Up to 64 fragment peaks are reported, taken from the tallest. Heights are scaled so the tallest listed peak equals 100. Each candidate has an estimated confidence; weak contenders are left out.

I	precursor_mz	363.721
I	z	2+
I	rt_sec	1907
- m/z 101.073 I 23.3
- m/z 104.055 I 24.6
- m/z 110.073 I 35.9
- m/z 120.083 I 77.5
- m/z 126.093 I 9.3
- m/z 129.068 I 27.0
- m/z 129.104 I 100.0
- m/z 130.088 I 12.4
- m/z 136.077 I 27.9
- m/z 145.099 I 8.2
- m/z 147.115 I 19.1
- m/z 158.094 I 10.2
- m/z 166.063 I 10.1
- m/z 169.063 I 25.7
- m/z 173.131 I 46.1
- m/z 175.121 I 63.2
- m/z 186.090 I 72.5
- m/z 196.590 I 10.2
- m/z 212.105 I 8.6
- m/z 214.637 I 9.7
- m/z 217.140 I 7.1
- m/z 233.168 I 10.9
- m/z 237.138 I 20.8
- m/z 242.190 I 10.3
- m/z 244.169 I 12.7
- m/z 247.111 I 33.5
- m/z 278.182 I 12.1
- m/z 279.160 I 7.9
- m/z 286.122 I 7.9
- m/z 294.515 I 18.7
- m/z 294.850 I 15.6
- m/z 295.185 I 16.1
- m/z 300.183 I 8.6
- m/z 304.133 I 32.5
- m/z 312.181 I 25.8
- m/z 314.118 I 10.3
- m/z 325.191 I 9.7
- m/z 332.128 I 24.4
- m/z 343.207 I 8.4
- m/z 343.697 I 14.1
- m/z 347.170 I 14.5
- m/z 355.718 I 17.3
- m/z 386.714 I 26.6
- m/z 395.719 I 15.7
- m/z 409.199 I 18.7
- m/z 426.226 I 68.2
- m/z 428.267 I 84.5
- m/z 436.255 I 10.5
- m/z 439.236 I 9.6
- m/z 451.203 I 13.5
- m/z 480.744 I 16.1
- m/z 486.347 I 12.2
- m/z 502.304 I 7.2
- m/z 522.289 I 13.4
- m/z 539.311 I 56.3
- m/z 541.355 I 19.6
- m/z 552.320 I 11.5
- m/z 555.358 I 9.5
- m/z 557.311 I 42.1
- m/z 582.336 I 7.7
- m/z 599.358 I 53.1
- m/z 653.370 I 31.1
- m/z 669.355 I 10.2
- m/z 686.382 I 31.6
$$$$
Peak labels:
101.073,Imm-Q
158.094,a(2)
169.063,b(2)-NH3
175.121,y(1)
186.090,b(2)
214.637,y(4)++
428.267,y(4)
541.355,y(5)
552.320,b(6)
Possible peptides:
* GQIPGVR (high, 85%)
Mods: none
Theoretical neutral mass: 725.4184 Da
Share of listed intensity explained: 21%
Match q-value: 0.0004
Stretches of unproven order: G1-Q2, P4-V6

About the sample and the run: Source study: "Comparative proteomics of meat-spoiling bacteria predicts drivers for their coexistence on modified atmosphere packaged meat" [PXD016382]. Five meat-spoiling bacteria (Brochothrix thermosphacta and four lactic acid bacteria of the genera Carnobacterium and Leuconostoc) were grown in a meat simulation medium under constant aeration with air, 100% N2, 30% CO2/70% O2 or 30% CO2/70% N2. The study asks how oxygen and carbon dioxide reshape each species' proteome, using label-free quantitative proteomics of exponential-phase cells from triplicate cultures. Experimental condition: material: bacterial cells; medium: meat simulation medium; time: exponential growth phase. Digestion of the proteins employed trypsin. Instrument: Q Exactive HF-X; fragmentation: HCD.